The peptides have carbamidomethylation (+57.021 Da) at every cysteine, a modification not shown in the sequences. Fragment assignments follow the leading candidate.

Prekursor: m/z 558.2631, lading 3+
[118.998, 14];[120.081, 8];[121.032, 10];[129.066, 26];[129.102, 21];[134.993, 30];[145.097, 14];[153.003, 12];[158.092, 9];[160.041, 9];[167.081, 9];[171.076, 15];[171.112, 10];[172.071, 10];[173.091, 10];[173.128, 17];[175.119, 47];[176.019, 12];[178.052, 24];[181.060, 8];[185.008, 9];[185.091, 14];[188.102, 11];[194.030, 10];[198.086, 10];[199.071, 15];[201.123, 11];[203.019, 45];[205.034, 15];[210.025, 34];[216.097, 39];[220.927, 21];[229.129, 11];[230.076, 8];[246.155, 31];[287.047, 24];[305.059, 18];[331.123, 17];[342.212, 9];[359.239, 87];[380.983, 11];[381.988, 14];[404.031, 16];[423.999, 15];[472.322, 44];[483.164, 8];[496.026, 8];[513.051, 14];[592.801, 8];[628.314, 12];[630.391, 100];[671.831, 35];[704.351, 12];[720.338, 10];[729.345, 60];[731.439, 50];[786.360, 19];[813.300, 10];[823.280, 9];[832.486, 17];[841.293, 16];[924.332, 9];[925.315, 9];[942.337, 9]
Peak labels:
- 175.119: y1
- 246.155: y2
- 359.239: y3
- 472.322: y4
- 630.391: y6
- 731.439: y7
- 832.486: y8
- 592.801: y12^2
- 628.314: y13^2
- 671.831: y14^2
- 729.345: y15^2
- 786.360: y16^2
- 216.097: b2
- 331.123: b3
- 841.293: b9
- 942.337: b10
- 158.092: y1-17
- 229.129: y2-17
- 342.212: y3-17
- 720.338: y15-18^2
- 198.086: b2-18
- 199.071: b2-17
- 823.280: b9-18
- 924.332: b10-18
- 925.315: b10-17
- 188.102: a2
- 813.300: a9
- 129.066: AG internal
- 145.097: TA-28 internal
- 173.091: TA internal
- 173.128: SI-28 internal
- 201.123: SI internal
- 230.076: ND internal
Match: TNDSAGDGTTTASILAR plus a sodium ion in place of a proton (+21.982 Da), site not determined (confidence 90%)
Neutral mass: 1671.767 Da

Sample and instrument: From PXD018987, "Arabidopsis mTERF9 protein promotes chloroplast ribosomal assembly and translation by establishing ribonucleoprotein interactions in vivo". The specimen is from Arabidopsis thaliana. Protease used: trypsin. Note that the instrument was Q Exactive.